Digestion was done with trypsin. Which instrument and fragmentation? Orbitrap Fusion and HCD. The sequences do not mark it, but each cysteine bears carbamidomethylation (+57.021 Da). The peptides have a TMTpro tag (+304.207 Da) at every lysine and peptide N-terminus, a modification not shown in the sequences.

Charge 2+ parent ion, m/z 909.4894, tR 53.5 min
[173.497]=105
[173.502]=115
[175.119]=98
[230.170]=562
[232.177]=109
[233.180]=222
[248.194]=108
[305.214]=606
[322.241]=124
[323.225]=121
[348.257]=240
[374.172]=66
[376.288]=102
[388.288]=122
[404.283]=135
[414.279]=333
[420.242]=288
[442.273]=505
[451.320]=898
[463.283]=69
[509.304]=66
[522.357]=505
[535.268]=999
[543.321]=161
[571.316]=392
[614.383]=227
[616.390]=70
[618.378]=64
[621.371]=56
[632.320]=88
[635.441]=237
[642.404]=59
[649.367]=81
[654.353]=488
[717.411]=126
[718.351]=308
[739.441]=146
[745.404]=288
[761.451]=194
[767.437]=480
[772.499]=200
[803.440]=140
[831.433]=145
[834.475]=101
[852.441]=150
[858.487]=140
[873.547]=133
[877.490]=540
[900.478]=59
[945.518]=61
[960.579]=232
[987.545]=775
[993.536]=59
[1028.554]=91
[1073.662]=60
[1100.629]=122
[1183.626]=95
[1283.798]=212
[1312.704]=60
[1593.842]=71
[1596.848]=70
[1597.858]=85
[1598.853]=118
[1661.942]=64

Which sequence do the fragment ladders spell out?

A neutral mass of 1816.964 Da follows from the precursor at m/z 909.4894 with charge 2+.

Here is the y series, read from the C-terminus and starting from water plus a proton (19.018):
y1 451.320: +432.302 = K(+304.21)
y2 614.383: +163.063 = Y
y3 761.451: +147.068 = F
y5 987.545: +226.094 = perhaps E + P (order unknown)
y6 1100.629: +113.084 = L/I
From: last y ion; to: whole peptide (MH+); difference: 717.34 = a stretch that the mass alone does not identify

Stepping through the b ions from the N-terminus, beginning from a proton (1.007):
b1 442.273: +441.266 = H with the terminal +304.21
b2 571.316: +129.043 = E
b3 718.351: +147.035 = M(+15.99)
b4 831.433: +113.082 = L/I

The steps fix HEM(ox)L<226.094>FYK, where a mass stands for residues that they leave open. Leu and Ile weigh the same, so both are written L.

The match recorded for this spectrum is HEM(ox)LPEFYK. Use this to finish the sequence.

PE accounts for the 226.094 gap (calc. 226.095).
Peptide mass: 1816.968 Da (calculated).

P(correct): 0.99
Peak labels:
305.214 → tag ion
374.172 → int PEF
414.279 → a1
442.273 → b1
451.320 → y1
543.321 → a2
571.316 → b2
614.383 → y2
654.353 → b3-64
718.351 → b3
761.451 → y3
767.437 → b4-64
803.440 → a4
831.433 → b4
877.490 → prec-64^2
900.478 → prec-18^2
987.545 → y5
993.536 → b6-64
1100.629 → y6
1312.704 → y8-64